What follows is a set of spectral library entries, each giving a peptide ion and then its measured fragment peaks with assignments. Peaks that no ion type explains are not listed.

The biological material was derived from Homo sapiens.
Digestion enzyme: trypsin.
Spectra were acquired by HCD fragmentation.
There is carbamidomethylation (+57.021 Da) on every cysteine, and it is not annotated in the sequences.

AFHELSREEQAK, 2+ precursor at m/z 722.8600
101.071 12 Imm-Q
110.071 69 Imm-H
120.080 13 Imm-F
129.102 31 y1-H2O
130.086 14 y1-NH3
147.112 27 y1
191.117 20 a2
218.149 18 y2
239.112 10 internal HE-CO
249.097 8 internal HE-H2O
267.107 19 internal HE
285.133 7 internal FH
338.159 26 b3-H2O
346.207 7 y3
356.170 46 b3
475.249 7 y4
485.213 30 b4
598.294 11 b5
604.802 8 y10-H2O^2+
613.807 100 y10^2+
649.807 16 b11^2+
687.339 17 y11^2+
713.853 9 precursor-H2O^2+
714.350 32 precursor-NH3^2+
847.422 28 y7
960.506 57 y8
970.469 9 b8
1072.524 18 y9-NH3
1089.548 83 y9
1099.514 30 b9
1226.599 19 y10
1270.609 12 a11
1298.600 14 b11
Probability: 99%

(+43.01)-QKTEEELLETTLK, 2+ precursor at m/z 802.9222
101.071 14 Imm-Q
102.056 8 Imm-E
129.103 100 y1-H2O
130.087 19 y1-NH3
144.077 22 a1
147.113 42 y1
172.072 49 b1
215.139 10 internal TL
243.134 13 internal EL
259.094 8 internal EE
260.197 27 y2
283.141 20 b2-NH3
300.169 9 b2
361.244 18 y3
401.214 11 b3
462.292 39 y4
501.222 8 internal EEEL
591.336 29 y5
704.420 29 y6
708.383 8 y12-H2O^2+
717.392 40 y12^2+
794.412 32 precursor-NH3^2+
817.503 22 y7
884.405 7 b7-NH3
946.552 28 y8
1075.589 40 y9
1186.623 8 y10-H2O
1204.632 51 y10
1287.669 20 y11-H2O
1305.682 88 y11
1433.774 10 y12
Probability: 99%